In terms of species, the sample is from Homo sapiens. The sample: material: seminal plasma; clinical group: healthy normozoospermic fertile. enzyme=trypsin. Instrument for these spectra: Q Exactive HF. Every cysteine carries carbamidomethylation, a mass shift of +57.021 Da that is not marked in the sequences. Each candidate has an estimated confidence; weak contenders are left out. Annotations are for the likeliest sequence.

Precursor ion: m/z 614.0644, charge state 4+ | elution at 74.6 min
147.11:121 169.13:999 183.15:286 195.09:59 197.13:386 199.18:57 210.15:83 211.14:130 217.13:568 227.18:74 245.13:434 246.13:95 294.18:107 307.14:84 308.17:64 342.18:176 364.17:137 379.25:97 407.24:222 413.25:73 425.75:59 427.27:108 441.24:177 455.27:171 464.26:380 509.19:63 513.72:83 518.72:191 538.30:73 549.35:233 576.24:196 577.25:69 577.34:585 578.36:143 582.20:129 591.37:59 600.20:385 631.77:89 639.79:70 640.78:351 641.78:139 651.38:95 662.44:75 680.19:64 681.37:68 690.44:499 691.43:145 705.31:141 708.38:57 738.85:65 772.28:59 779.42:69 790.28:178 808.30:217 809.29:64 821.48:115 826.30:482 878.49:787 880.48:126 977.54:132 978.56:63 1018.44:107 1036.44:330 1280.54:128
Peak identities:
147.11	y1 +K
307.14	y2 +C
364.17	y3 +G
600.20	y5 +PD(al)
826.30	y7 +PE
1036.44	y9 +PI
518.72	y9(2+)
1280.54	y11 +PF
640.78	y11(2+)
738.85	y13(2+) +PV
407.24	b4
464.26	b5 +G
577.34	b6 +I
690.44	b7 +L
821.48	b8 +M
878.49	b9 +G
977.54	b10 +V
582.20	y5-H2O
808.30	y7-H2O
809.29	y7-NH3
631.77	y11-H2O(2+)
549.35	a6
662.44	a7
169.13	int(VP-CO)
183.15	int(PI-CO)
195.09	int(HG)
197.13	int(VP)
199.18	int(IL-CO)
211.14	int(PI)
217.13	int(PF-CO)
227.18	int(IL)
245.13	int(PF)
294.18	int(PVP)
308.17	int(HGI)
342.18	int(PFP)
538.30	int(PVPFP)
680.19	int(PEPD(al)GC)
246.13	int(PF) iso1
Call: AVVHGILMGVPVPFPIPEPDGCK plus an aluminium ion in place of three protons (+23.958 Da), site not determined (0.90)
Source protein: NPC intracellular cholesterol transporter 2 (NPC2, P61916) | Protein positions: 72-94 | Organism: Homo sapiens